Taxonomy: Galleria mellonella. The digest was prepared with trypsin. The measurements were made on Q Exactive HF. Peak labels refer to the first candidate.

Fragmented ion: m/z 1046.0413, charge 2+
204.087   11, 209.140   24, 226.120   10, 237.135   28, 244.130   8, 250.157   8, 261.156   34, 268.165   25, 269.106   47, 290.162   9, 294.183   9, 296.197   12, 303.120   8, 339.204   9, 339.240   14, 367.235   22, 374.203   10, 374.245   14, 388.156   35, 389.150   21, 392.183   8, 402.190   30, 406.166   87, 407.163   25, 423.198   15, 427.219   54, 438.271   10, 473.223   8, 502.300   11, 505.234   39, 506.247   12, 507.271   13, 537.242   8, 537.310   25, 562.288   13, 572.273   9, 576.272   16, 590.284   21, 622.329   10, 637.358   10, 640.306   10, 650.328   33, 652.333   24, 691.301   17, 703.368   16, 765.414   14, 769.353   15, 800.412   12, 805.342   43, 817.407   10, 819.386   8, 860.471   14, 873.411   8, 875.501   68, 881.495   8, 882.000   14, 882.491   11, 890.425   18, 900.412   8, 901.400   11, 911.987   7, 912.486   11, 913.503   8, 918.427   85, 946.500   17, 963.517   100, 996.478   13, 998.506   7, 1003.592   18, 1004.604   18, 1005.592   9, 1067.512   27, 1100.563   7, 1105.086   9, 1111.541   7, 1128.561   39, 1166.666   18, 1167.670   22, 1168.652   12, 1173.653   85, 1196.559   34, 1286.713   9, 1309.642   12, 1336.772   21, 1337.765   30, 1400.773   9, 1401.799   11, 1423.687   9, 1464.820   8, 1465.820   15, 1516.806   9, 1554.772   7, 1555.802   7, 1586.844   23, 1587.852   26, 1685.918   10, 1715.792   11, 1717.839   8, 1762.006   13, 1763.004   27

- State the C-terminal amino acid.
  Lysine [K].

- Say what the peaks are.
  261.156 y2 +NK; 374.245 y3 +L; 537.310 y4 +Y; 652.333 y5 +D; 765.414 y6 +L; 963.517 y8 +PT; 1173.653 y10 +PI; 1400.773 y12 +NI; 1586.844 y14 +AD; 1685.918 y15 +V; 911.987 y16²⁺ +H; 269.106 b2 +MH; 406.166 b3 +H; 505.234 b4 +V; 576.272 b5 +A; 691.301 b6 +D; 805.342 b7 +N; 918.427 b8 +I; 1128.561 b10 +PI; 1554.772 b14; 1717.839 b15 +Y; 244.130 y2-NH3; 946.500 y8-NH3; 388.156 b3-H2O; 900.412 b8-H2O; 901.400 b8-NH3; 1111.541 b10-NH3; 1309.642 b12-NH3; 1100.563 a10; 209.140 int(HV-CO); 237.135 int(HV); 392.183 int(LDY); 423.198 int(HVAD); 427.219 int(PTLD); 438.271 int(NIPI); 590.284 int(PTLDY); 637.358 int(PIPTLD); 703.368 int(PTLDYL); 912.486 y16²⁺ M+1; 1587.852 y14 M+1

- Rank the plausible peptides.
  MHHVADNIPIPTLDYLNK - almost certain

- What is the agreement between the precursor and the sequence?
  The computed m/z is 1046.0382; the error is therefore +2.9 ppm.